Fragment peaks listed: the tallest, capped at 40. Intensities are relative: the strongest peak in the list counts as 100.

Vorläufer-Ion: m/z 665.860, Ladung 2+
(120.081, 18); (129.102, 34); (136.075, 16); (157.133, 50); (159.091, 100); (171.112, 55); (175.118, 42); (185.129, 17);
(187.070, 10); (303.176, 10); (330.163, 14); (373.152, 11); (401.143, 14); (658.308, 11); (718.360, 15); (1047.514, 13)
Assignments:
ion	m/z
y1	175.118
y2	303.176
y5	718.360
y8	1047.514
b2	171.112
int LDT	330.163
immonium W	159.091
Putative peptide: LGLDTLTQWQR (firm, 99%)
Theoretical neutral mass: 1329.7041 Da; Share of listed intensity explained: 58%; Backbone bonds with an ion: 5 of 10

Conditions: The biological material was derived from Microbacterium sp. LEw-1055. Experimental condition: strain: Viu22. Enzymatic digestion was performed using trypsin. The instrument was Q Exactive HF.